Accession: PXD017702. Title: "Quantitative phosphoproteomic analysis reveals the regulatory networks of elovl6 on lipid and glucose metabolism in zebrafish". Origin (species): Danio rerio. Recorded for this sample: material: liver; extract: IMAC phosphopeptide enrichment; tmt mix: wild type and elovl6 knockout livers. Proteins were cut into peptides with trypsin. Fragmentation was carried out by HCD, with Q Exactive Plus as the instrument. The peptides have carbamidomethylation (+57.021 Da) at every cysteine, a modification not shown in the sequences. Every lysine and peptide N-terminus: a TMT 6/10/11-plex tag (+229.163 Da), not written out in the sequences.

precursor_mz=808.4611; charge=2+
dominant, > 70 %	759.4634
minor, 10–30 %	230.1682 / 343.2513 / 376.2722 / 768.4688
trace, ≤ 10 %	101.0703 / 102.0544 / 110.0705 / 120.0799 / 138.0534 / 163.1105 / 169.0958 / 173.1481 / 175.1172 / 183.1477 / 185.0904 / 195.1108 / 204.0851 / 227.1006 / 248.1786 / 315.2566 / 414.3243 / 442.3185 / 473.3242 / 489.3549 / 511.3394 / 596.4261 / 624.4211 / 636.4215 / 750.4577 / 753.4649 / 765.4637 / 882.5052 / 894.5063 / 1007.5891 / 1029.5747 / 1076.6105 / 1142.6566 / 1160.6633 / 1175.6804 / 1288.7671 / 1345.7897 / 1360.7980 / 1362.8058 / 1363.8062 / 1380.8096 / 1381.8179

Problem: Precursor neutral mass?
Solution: M = (m/z − 1.00728) × 2 = 1614.908 Da.

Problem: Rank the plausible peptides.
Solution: {"LVS(ph)LEEFLK": "99%"}

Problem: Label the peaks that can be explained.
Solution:
ion	m/z
imm(E)	102.0544
imm(F)	120.0799
cleaved tag	230.1682
a1	315.2566
b1	343.2513
y1	376.2722
a2	414.3243
b2	442.3185
y2	489.3549
b3-H3PO4	511.3394
b4-H3PO4	624.4211
y3	636.4215
b5-H3PO4	753.4649
p-H3PO4(2+)	759.4634
y4	765.4637
b6-H3PO4	882.5052
y5	894.5063
y6	1007.5891
b7-H3PO4	1029.5747
y7-H3PO4	1076.6105
b8-H3PO4	1142.6566
y8-H3PO4	1175.6804

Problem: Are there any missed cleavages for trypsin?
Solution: Count: 0.

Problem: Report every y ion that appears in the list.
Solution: y1, y2, y3, y4, y5 and y6.